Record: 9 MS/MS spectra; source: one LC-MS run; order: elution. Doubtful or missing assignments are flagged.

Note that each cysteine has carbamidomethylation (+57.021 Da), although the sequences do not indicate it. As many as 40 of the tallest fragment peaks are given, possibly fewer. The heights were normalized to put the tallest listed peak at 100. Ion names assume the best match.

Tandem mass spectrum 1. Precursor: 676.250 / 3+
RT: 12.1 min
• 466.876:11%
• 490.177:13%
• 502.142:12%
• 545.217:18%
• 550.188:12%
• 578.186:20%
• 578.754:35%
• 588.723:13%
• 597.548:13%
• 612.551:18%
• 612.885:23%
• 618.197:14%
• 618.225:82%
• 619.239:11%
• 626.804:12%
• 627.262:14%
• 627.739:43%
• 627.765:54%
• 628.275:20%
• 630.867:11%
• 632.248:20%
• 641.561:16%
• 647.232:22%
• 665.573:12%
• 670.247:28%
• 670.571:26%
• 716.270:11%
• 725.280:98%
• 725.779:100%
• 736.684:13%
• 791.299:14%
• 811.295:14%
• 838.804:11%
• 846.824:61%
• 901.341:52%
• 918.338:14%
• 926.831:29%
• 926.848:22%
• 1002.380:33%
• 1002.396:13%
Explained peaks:
* 901.341 = y_6
* 1002.380 = y_7
* 545.217 = y_8^2+
* 588.723 = y_9^2+
* 632.248 = y_10^2+
* 725.280 = y_12^2+
* 846.824 = y_14^2+
* 926.831 = y_15^2+
* 618.225 = y_15^3+
* 578.186 = b_5
* 716.270 = y_12-H2O^2+
* 918.338 = y_15-NH3^2+
* 670.247 = prec-H2O^3+
* 670.571 = prec-NH3^3+
* 725.779 = y_12^2+ isotope
Match: SSCNEGESSSTSY[+79.9663]MHQR
Match confidence: almost certain, 99%
Other candidates: none
Protein match: MAX gene-associated protein (MGA, Q8IWI9)
Location: 1311-1327

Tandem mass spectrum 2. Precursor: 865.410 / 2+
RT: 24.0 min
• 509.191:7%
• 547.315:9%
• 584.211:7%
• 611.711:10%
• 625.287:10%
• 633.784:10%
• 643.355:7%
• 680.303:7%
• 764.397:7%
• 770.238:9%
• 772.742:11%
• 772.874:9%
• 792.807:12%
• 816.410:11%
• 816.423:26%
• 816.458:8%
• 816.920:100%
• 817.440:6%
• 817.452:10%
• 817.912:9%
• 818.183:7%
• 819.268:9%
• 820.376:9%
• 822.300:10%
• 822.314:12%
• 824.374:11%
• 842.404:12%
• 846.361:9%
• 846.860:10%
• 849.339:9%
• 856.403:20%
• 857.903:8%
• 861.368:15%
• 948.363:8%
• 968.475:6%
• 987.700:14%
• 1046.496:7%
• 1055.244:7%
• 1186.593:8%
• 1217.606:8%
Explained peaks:
* 547.315 = y_5
* 680.303 = y_12^2+
* 816.423 = prec-H3PO4^2+
* 856.403 = prec-H2O^2+
Match: LGSLSARS[+79.9663]DSEATISR
Match confidence: less likely, 20%
Other candidates: LGSLSARSDS[+79.9663]EATISR (less likely, 20%); LGSLS[+79.9663]ARSDSEATISR (less likely, 15%)
Positional isomers that this scan does not fully resolve.

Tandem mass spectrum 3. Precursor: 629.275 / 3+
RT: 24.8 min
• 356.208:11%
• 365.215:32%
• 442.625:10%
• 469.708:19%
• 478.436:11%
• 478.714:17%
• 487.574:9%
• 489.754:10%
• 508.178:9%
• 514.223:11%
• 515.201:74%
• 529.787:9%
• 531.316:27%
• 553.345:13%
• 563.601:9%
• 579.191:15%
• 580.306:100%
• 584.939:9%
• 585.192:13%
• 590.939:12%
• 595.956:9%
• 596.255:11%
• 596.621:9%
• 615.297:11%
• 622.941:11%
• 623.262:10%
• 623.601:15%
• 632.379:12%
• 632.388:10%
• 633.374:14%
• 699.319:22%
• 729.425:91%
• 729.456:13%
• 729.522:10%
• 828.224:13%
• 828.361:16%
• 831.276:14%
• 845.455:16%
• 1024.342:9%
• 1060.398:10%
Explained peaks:
* 632.379 = y_5
* 729.425 = y_6
* 365.215 = y_6^2+
* 529.787 = y_9^2+
* 585.192 = b_5
* 828.224 = b_6
* 579.191 = b_9^2+
* 356.208 = y_6-H2O^2+
* 831.276 = b_7-H3PO4
* 1024.342 = b_8-H2O
* 596.621 = prec-H3PO4^3+
* 623.262 = prec-H2O^3+
* 623.601 = prec-NH3^3+
Match: S[+79.9663]KSDSY[+79.9663]TLDPDTLRK
Match confidence: less likely, 35%
Other candidates: SKS[+79.9663]DSY[+79.9663]TLDPDTLRK (less likely, 30%); S[+79.9663]KS[+79.9663]DSYTLDPDTLRK (less likely, 10%); SKSDS[+79.9663]Y[+79.9663]TLDPDTLRK (less likely, 5%)
Positional isomers that this scan does not fully resolve.

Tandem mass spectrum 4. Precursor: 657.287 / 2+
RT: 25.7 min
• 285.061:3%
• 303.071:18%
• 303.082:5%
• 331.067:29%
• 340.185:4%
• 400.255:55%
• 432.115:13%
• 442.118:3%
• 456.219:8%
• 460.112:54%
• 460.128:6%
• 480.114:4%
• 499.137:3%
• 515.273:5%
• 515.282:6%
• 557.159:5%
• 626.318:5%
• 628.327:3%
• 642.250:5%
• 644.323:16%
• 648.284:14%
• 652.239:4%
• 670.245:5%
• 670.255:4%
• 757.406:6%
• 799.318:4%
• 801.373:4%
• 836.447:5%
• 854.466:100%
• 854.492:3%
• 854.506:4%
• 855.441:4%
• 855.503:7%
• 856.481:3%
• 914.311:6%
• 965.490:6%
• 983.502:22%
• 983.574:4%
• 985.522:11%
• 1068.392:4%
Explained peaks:
* 400.255 = y_4
* 515.282 = y_5
* 644.323 = y_6
* 757.406 = y_7
* 854.466 = y_8
* 983.502 = y_9
* 331.067 = b_2
* 460.112 = b_3
* 557.159 = b_4
* 670.245 = b_5
* 914.311 = b_7
* 1068.392 = b_9
* 626.318 = y_6-H2O
* 836.447 = y_8-H2O
* 965.490 = y_9-H2O
* 652.239 = b_5-H2O
* 303.071 = a_2
* 432.115 = a_3
* 642.250 = a_5
* 648.284 = prec-H2O^2+
* 340.185 = internal-EPL
Match: SY[+79.9663]EPLEDPGVK
Match confidence: almost certain, 99%
Other candidates: none
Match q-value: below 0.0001
Protein match: Transaldolase (TALDO1, P37837)
Location: 205-215

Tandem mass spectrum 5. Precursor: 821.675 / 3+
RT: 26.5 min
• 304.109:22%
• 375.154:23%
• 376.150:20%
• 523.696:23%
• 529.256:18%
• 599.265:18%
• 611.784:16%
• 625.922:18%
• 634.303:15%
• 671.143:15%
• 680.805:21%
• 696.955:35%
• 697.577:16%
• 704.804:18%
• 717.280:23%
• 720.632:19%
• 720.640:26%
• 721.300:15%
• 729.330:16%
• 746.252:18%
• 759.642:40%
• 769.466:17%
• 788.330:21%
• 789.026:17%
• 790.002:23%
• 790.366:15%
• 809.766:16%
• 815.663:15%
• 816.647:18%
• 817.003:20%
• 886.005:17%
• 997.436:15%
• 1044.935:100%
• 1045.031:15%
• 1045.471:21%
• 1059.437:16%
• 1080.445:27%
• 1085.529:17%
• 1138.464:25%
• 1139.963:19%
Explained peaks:
* 1044.935 = y_18^2+
* 1080.445 = y_19^2+
* 720.632 = y_19^3+
* 304.109 = b_3
* 375.154 = b_4
* 729.330 = y_13-H2O^2+
* 789.026 = prec-H3PO4^3+
* 815.663 = prec-H2O^3+
Match: TSDAPY[+79.9663]DSADDWSEHISSSGKK
Match confidence: less likely, 15%
Other candidates: TSDAPYDSADDWSEHIS[+79.9663]SSGKK (less likely, 15%); TSDAPYDSADDWSEHISS[+79.9663]SGKK (less likely, 10%); TSDAPYDSADDWSEHISSS[+79.9663]GKK (less likely, 10%)
Positional isomers that this scan does not fully resolve.

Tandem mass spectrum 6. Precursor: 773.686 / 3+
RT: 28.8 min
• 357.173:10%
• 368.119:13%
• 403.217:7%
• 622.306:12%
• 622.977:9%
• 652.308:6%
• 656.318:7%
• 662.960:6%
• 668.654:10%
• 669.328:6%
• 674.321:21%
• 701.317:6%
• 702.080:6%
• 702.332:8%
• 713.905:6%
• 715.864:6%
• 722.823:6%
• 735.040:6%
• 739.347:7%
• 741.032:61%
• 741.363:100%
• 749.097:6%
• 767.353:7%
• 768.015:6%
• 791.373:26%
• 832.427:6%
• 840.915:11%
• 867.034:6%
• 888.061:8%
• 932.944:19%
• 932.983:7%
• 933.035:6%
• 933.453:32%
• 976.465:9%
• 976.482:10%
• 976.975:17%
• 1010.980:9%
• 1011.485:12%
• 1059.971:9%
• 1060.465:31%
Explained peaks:
* 791.373 = y_14^2+
* 840.915 = y_15^2+
* 932.944 = y_17^2+
* 976.465 = y_18^2+
* 1059.971 = y_19^2+
* 368.119 = b_3
* 739.347 = y_13-NH3^2+
* 1010.980 = y_19-H3PO4^2+
* 357.173 = b_4-H3PO4
* 741.032 = prec-H3PO4^3+
* 768.015 = prec-NH3^3+
* 741.363 = prec-H3PO4^3+ isotope
* 933.453 = y_17^2+ isotope
* 976.975 = y_18^2+ isotope
* 1011.485 = y_19-H3PO4^2+ isotope
Match: SIS[+79.9663]SPSVSSETM[+15.9949]DKPVDLSTR
Match confidence: about even, 55%
Other candidates: SISS[+79.9663]PSVSSETM[+15.9949]DKPVDLSTR (less likely, 20%); S[+79.9663]ISSPSVSSETM[+15.9949]DKPVDLSTR (less likely, 10%)
Positional isomers that this scan does not fully resolve.
Protein match: E3 SUMO-protein ligase RanBP2 (RANBP2, P49792)
Location: 2802-2822

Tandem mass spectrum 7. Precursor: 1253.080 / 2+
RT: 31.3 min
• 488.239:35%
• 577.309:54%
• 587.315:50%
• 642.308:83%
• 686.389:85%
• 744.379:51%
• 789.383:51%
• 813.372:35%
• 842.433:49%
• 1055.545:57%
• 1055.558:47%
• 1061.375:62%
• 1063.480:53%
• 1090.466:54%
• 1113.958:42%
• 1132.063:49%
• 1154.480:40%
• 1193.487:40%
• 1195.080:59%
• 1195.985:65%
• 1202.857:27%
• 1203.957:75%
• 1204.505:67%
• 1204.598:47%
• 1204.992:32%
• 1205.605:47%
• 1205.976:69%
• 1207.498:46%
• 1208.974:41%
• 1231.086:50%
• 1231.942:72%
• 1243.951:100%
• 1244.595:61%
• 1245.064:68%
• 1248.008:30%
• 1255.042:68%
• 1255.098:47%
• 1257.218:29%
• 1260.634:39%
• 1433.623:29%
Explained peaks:
* 488.239 = y_4
* 587.315 = y_5
* 686.389 = y_6
* 1055.545 = y_10
* 642.308 = b_6
* 842.433 = b_8
Match: ELQAEATVSGS[+79.9663]PEAPGTNVVSEPR
Match confidence: about even, 55%
Other candidates: ELQAEATVS[+79.9663]GSPEAPGTNVVSEPR (less likely, 30%); ELQAEAT[+79.9663]VSGSPEAPGTNVVSEPR (less likely, 5%)
Positional isomers that this scan does not fully resolve.
Protein match: UBX domain-containing protein 6 (UBXN6, Q9BZV1)
Location: 86-109

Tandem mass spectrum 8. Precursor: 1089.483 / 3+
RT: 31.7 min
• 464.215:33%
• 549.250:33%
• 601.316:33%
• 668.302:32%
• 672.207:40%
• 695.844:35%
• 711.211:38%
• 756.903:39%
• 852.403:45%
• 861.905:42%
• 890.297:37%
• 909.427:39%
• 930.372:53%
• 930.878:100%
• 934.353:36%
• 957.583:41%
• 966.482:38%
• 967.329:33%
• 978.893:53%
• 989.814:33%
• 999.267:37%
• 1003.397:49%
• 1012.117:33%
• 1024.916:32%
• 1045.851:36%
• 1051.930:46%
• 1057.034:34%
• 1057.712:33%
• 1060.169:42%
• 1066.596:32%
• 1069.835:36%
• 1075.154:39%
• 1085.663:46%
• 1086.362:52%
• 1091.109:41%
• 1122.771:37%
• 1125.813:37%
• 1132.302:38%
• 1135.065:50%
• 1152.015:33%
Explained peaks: -
Match: no reliable match

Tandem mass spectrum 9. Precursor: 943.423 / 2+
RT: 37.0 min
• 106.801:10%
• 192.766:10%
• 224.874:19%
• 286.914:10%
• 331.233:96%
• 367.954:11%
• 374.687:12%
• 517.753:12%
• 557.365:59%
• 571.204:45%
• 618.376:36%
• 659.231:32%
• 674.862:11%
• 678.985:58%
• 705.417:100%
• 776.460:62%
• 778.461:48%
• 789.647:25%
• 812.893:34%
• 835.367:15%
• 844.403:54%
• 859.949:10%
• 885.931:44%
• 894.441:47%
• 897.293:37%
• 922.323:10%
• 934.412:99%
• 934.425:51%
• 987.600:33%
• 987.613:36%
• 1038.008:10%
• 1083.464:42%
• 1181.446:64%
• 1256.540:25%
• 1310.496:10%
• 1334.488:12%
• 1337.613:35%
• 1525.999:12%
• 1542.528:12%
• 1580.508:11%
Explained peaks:
* 331.233 = y_3
* 618.376 = y_6
* 705.417 = y_7
* 776.460 = y_8
* 1181.446 = b_12
* 571.204 = b_6-H2O
* 1083.464 = b_12-H3PO4
* 894.441 = prec-H3PO4^2+
* 934.425 = prec-H2O^2+
Match: AEDADSSS[+79.9663]GPLASSSLLAK
Match confidence: less likely, 25%
Other candidates: AEDADS[+79.9663]SSGPLASSSLLAK (less likely, 20%); AEDADSS[+79.9663]SGPLASSSLLAK (less likely, 15%)
Positional isomers that this scan does not fully resolve.

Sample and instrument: The sample was obtained from Homo sapiens. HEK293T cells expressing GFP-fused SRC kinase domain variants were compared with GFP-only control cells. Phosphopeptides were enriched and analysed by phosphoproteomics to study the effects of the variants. Sample conditions: strain: HEK293T; material: cell lysate; extract: TiO2 phosphopeptide enrichment. Proteolysis was carried out with trypsin.